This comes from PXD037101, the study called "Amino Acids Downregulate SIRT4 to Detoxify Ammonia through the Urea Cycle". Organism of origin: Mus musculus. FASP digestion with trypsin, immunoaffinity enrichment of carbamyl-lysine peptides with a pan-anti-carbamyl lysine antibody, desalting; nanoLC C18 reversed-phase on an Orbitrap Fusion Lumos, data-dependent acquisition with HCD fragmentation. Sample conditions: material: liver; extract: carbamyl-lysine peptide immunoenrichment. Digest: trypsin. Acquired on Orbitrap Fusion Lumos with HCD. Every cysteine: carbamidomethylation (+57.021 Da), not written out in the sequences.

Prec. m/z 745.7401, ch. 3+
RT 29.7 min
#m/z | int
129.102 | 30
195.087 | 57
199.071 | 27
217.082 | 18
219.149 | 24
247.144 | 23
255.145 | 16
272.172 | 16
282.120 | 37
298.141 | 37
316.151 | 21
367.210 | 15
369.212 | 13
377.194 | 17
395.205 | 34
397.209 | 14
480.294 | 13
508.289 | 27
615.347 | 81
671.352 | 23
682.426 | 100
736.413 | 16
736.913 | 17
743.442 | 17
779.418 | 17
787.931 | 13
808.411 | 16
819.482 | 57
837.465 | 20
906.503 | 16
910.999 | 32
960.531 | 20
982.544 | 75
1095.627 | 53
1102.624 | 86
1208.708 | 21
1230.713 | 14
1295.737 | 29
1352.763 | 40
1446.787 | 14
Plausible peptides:
* ESVVFVQTDKPVYKPGQSVK | 99%
Mods: none; Chemical formula: C102H163N25O31; Theoretical neutral mass: 2234.1947 Da; Precursor mass error: +1.7 ppm; Intensity explained: 39%; Cleavages seen: 11 of 19; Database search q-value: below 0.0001
Assignments: 129.10 y1-H2O; 199.07 b2-H2O; 217.08 b2; 298.14 b3-H2O; 316.15 b3; 397.21 b4-H2O; 615.35 y6; 743.44 y7; 779.42 y14-NH3(2+); 787.93 y14(2+); 837.47 y15(2+); 906.50 y8; 911.00 y16(2+); 960.53 y17(2+); 1102.62 y10; 1230.71 y11; 1446.79 y13